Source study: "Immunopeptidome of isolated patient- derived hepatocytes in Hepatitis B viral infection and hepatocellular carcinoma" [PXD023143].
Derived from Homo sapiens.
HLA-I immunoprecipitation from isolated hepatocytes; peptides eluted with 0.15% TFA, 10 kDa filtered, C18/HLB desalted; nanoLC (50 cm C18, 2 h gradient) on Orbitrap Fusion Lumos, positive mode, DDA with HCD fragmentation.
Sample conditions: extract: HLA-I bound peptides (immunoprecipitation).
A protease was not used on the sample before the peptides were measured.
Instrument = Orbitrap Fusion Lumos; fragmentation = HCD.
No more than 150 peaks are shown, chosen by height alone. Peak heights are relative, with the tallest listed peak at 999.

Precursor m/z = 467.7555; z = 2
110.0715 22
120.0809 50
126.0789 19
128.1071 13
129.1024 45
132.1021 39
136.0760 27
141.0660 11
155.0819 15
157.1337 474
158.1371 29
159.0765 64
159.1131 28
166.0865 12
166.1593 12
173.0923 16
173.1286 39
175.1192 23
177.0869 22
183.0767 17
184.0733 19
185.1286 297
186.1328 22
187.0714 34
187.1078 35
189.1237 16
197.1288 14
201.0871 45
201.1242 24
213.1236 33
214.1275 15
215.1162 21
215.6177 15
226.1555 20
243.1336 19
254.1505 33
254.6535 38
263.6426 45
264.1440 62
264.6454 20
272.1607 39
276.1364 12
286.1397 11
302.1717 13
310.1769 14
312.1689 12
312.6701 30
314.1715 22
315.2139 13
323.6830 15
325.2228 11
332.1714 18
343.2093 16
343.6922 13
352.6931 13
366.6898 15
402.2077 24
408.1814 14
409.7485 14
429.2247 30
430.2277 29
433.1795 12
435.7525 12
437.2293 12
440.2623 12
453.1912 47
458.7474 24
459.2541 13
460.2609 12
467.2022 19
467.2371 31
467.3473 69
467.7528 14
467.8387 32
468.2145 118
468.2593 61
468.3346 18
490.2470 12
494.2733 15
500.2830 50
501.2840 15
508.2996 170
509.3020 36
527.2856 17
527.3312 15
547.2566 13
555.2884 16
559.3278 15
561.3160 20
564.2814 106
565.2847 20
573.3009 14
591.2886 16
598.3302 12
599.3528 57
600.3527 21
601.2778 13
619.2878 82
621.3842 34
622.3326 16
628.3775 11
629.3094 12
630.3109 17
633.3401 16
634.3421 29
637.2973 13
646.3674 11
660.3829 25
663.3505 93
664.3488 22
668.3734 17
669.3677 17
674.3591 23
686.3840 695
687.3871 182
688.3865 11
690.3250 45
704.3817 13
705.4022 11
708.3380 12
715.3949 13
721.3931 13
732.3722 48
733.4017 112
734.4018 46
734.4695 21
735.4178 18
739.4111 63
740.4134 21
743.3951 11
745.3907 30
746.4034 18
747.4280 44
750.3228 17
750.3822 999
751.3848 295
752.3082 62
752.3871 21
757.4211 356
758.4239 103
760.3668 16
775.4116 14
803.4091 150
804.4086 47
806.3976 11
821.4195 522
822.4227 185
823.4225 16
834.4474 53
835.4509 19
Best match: LASVRM[Oxidation]EL
Confidence: high
Next best: none close
Mods: oxidation on M6
Formula: C39H71N11O13S
Monoisotopic mass: 933.4954 Da
Error: +1.2 ppm
Bond coverage: 6 of 7
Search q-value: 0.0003
Residues the ladder does not order: M6-E7
Peaks accounted for:
132.1021 y1+
408.1814 y3+
564.2814 y4+
663.3505 y5+
750.3822 y6+
821.4195 y7+
185.1286 b2+
272.1607 b3+
527.3312 b5+
803.4091 b7+
402.2077 b7++
243.1336 y2-H2O+
500.2830 y4-CH4SO+
547.2566 y4-NH3+
599.3528 y5-CH4SO+
686.3840 y6-CH4SO+
732.3722 y6-H2O+
366.6898 y6-H2O++
757.4211 y7-CH4SO+
254.1505 b3-H2O+
739.4111 b7-CH4SO+
157.1337 a2+
775.4116 a7+
458.7474 prec-H2O++
467.7528 prec++
141.0660 internal-AS-H2O
159.0765 internal-AS
159.1131 internal-SV-CO
187.1078 internal-SV
343.2093 internal-SVR
490.2470 internal-SVRM[Oxidation]
158.1371 a2+ isotope
186.1328 b2+ isotope
501.2840 y4-CH4SO+ isotope
565.2847 y4+ isotope
600.3527 y5-CH4SO+ isotope
664.3488 y5+ isotope
687.3871 y6-CH4SO+ isotope
688.3865 y6-CH4SO+ 2nd isotope
740.4134 b7-CH4SO+ isotope
751.3848 y6+ isotope
752.3871 y6+ 2nd isotope
758.4239 y7-CH4SO+ isotope
804.4086 b7+ isotope
822.4227 y7+ isotope
823.4225 y7+ 2nd isotope